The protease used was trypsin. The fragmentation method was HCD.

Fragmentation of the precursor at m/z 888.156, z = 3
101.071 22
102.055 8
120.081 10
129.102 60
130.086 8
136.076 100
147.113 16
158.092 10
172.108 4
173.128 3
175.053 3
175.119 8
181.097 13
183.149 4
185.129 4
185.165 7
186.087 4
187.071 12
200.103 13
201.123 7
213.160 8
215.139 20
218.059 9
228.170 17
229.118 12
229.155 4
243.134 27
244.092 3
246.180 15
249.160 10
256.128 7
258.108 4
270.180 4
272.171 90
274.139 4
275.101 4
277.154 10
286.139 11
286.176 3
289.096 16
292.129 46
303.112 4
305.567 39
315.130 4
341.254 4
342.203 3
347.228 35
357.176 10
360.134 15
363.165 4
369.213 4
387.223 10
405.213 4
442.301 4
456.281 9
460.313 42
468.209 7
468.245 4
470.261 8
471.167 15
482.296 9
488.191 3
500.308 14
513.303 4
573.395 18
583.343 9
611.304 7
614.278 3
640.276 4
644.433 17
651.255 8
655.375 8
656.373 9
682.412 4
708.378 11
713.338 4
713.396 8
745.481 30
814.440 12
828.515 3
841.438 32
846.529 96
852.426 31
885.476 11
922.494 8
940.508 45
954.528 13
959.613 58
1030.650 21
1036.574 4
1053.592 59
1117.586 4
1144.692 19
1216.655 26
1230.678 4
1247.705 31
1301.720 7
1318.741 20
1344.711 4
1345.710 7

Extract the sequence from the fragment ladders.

The precursor ion (m/z 888.156, charge 3+) has a neutral mass of 2661.446 Da.

y series (read from the C-terminus; start 19.018, water plus a proton):
y1 147.113: +128.095 = K
y2 246.180: +99.067 = V
y3 347.228: +101.048 = T
y4 460.313: +113.085 = L/I
y5 573.395: +113.082 = L/I
y6 644.433: +71.038 = A
y7 745.481: +101.048 = T
y8 846.529: +101.048 = T
y9 959.613: +113.084 = L/I
y10 1030.650: +71.037 = A
y11 1144.692: +114.042 = N
y12 1247.705: +103.013 = C
y13 1318.741: +71.036 = A
The last y ion falls 1343.71 short of MH+, which corresponds to an open gap

b-ion series, N-terminus onward, starting at 1.007 (a proton):
b2 228.170: +227.163 = a gap that could be K + V
b3 341.254: +113.084 = L/I
b4 456.281: +115.027 = D
b6 655.375: +199.094 = a gap that could be A + Q
b? 841.438: +186.063 = a gap that could be W, or A + D, or E + G
b? 940.508: +99.070 = V
b? 1053.592: +113.084 = L/I
b? 1216.655: +163.063 = Y
b? 1344.711: +128.056 = Q

That gives <227.163>LD<199.094><186.063>VLYQACNALTTALLTVK; these steps do not settle the rest. Any L could be I.

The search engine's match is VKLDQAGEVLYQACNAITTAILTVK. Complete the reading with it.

- VK: calculated 227.163, observed 227.163
- QA: calculated 199.096, observed 199.094
- GE: calculated 186.064, observed 186.063
Whole peptide: calculated 2661.441 Da, measured 2661.446.

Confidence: 99%
Annotated peaks:
101.071	immonium Q
102.055	immonium E
129.102	y1-H2O
130.086	y1-NH3
136.076	immonium Y
147.113	y1
158.092	int NA-CO
172.108	int QA-CO
173.128	int TV-CO
175.053	int AC
185.129	int AI
185.165	int VL-CO
186.087	int NA
187.071	int GE
200.103	int QA
201.123	int TV
213.160	int VL
215.139	int IT
218.059	int CN
228.170	b2
229.118	int LD
229.155	y2-NH3
244.092	int DQ
246.180	y2
249.160	int LY-CO
256.128	int TTA-H2O
258.108	int AGE
274.139	int TTA
277.154	int LY
286.139	int GEV
286.176	int AIT
289.096	int ACN
292.129	int YQ
303.112	int QAC
315.130	int DQA
341.254	b3
342.203	int EVL
347.228	y3
357.176	int LDQ
360.134	int ACNA
363.165	int YQA
387.223	int AITT
405.213	int LYQ
442.301	y4-H2O
456.281	b4
460.313	y4
573.395	y5
644.433	y6
655.375	b6
708.378	b13++
745.481	y7
828.515	y8-H2O
841.438	b8
846.529	y8
852.426	b16++
922.494	b9-H2O
940.508	b9
959.613	y9
1030.650	y10
1036.574	b10-NH3
1053.592	b10
1144.692	y11
1216.655	b11
1230.678	y12-NH3
1247.705	y12
1301.720	y13-NH3
1318.741	y13
1344.711	b12